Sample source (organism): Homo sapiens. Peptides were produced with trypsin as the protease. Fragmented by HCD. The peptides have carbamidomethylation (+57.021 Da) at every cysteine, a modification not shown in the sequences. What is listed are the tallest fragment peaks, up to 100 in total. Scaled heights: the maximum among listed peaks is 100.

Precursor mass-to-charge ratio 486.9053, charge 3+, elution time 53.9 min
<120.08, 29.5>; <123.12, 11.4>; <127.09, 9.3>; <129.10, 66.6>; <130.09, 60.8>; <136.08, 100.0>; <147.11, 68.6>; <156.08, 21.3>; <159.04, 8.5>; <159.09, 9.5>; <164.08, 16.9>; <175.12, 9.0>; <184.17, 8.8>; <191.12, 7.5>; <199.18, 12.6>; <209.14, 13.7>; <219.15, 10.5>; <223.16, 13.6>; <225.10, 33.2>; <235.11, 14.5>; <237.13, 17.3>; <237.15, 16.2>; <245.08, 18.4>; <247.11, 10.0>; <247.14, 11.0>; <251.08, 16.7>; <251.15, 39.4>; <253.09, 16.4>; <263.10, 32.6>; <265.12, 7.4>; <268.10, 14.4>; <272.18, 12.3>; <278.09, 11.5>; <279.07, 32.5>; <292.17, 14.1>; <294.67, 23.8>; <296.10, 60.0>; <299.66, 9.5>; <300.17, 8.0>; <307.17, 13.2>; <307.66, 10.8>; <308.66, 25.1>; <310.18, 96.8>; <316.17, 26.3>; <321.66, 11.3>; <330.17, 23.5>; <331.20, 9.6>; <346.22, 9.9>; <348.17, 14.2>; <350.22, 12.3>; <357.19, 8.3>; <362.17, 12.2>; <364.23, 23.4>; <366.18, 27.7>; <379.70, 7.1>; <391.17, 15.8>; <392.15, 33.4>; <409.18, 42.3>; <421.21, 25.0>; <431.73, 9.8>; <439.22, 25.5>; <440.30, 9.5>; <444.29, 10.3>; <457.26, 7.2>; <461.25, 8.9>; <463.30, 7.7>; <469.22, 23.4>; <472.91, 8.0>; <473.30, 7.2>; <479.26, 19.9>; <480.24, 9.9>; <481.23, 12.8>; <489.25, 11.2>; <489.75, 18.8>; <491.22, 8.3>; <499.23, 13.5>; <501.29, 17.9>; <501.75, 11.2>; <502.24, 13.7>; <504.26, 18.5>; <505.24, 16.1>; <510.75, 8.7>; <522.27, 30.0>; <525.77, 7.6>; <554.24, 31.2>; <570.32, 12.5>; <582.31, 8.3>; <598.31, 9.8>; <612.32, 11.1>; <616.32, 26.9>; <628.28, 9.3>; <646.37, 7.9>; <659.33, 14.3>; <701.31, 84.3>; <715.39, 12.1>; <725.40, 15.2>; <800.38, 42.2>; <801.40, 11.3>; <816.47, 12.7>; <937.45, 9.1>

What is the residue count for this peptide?
11 amino acid residues.

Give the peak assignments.
y1 (147.11); y2 (310.18); y3 (439.22); y4 (554.24); y5 (701.31); y6 (800.38); y7 (937.45); y7++ (469.22); y8++ (525.77); y9++ (582.31); b1 (159.04); b2 (296.10); b3 (409.18); b4 (522.27); b5 (659.33); b5++ (330.17); b6++ (379.70); b8++ (510.75); y1-H2O (129.10); y1-NH3 (130.09); y2-H2O (292.17); y3-H2O (421.21); b2-H2O (278.09); b2-NH3 (279.07); b3-H2O (391.17); b4-H2O (504.26); b4-NH3 (505.24); b5-NH3++ (321.66); b8-H2O++ (501.75); b8-NH3++ (502.24); a2 (268.10); prec-NH3+++ (481.23); HV-CO internal (209.14); VF-CO internal (219.15); HL-CO internal (223.16); FD-CO internal (235.11); HV internal (237.13); DE internal (245.08); VF internal (247.14); HL internal (251.15); FD internal (263.10); LHV internal (350.22); VFD internal (362.17); HLL internal (364.23); FDE internal (392.15); LLHV internal (463.30); VFDE internal (491.22); HVFD internal (499.23); HLLH internal (501.29); immonium F (120.08); immonium Y (136.08)

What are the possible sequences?
[+43.0058]-N[+0.9840]HLLHVFDEYK (99%)

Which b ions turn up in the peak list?
b1, b2, b3, b4, b5, b6 and b8.

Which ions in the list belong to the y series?
y1, y2, y3, y4, y5, y6, y7, y8 and y9.

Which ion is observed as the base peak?
The peak at m/z 136.08 is the ion immonium Y, which here means the immonium ion of tyrosine.

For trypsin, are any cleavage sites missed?
No site was missed.